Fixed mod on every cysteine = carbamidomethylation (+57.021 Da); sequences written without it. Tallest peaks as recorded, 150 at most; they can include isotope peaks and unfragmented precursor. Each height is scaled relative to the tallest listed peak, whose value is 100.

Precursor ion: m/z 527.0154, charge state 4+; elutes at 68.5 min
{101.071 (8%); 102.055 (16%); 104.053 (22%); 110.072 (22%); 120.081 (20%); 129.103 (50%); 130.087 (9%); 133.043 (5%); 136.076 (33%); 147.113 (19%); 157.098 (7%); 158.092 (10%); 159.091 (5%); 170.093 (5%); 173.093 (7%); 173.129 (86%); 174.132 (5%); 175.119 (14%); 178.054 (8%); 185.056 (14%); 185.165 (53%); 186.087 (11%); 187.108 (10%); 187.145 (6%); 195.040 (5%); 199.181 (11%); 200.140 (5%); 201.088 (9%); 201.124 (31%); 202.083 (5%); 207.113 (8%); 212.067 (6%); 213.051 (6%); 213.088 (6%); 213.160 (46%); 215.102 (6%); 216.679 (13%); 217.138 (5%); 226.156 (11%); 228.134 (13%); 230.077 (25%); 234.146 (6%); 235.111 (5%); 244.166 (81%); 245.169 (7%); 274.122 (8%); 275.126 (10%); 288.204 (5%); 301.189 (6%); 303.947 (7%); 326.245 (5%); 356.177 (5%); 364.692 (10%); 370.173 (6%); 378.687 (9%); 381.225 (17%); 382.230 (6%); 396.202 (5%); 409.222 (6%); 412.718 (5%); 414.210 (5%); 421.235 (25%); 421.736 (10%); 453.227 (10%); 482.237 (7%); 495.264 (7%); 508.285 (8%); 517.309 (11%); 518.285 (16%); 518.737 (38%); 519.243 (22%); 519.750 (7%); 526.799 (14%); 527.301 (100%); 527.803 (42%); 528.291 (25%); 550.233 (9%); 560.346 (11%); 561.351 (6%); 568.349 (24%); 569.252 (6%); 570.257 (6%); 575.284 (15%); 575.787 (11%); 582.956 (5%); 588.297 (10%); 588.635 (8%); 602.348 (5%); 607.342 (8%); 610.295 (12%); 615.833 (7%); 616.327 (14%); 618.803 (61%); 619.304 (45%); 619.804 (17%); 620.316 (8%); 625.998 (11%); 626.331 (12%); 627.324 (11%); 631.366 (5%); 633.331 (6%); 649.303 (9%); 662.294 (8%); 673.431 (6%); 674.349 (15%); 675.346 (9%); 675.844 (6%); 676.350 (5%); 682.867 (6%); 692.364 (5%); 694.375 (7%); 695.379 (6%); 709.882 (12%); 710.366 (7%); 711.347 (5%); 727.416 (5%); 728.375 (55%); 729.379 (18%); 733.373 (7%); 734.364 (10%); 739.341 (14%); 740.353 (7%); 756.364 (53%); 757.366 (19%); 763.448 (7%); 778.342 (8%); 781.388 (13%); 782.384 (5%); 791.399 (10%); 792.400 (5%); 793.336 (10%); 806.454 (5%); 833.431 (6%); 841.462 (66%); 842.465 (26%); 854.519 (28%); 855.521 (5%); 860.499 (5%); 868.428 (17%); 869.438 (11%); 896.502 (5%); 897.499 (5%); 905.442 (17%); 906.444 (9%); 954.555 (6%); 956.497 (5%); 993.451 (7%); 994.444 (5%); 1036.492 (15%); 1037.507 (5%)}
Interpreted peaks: 147.113 -> y1; 244.166 -> y2; 381.225 -> y3; 518.285 -> y4; 631.366 -> y5; 791.399 -> y6; 396.202 -> y6 2+; 905.442 -> y7; 453.227 -> y7 2+; 1036.492 -> y8; 518.737 -> y8 2+; 575.284 -> y9 2+; 618.803 -> y10 2+; 588.297 -> y14 3+; 625.998 -> y15 3+; 230.077 -> b2; 627.324 -> b5; 756.364 -> b6; 378.687 -> b6 2+; 956.497 -> b8; 129.103 -> y1-H2O; 130.087 -> y1-NH3; 226.156 -> y2-H2O; 212.067 -> b2-H2O; 213.051 -> b2-NH3; 482.237 -> b4-NH3; 610.295 -> b5-NH3; 739.341 -> b6-NH3; 370.173 -> b6-NH3 2+; 649.303 -> b11-NH3 2+; 202.083 -> a2; 414.210 -> internal-RQE; 101.071 -> immonium Q; 102.055 -> immonium E; 104.053 -> immonium M; 110.072 -> immonium H; 133.043 -> immonium C(cam); 245.169 -> y2 iso1; 382.230 -> y3 iso1; 519.243 -> y8 2+ iso1; 575.787 -> y9 2+ iso1; 588.635 -> y14 3+ iso1; 619.304 -> y10 2+ iso1; 619.804 -> y10 2+ iso2; 626.331 -> y15 3+ iso1; 757.366 -> b6 iso1; 792.400 -> y6 iso1; 906.444 -> y7 iso1
Candidates:
1. DNIRQEISIMNCLHHPK, 99%
Mods: only the fixed ones
Elemental formula: C88H145N29O27S2
Calculated monoisotopic mass: 2104.0306 Da
Precursor error: +0.9 ppm
Matched intensity: 38%
Protein: Myosin light chain kinase, smooth muscle (Mylk, Q6PDN3)
Organism: Mus musculus
Precursor neutral mass: 2104.032 Da
Stretches of unproven order: D1-N2, R4-Q5
Probable second peptide in the scan: VLLCGPIGPK, 2+, precursor 527.31. Ions: 213.160 -> b2; 301.189 -> y3; 326.245 -> b3; 568.349 -> y6; 728.375 -> y7; 841.462 -> y8

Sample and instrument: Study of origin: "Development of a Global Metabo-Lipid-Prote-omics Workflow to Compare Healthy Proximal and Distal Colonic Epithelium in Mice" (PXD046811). The origin of the sample is Mus musculus. Sample details: genotype: wild type; health: healthy. Protein cleavage by trypsin. Acquired on Q Exactive HF-X with HCD.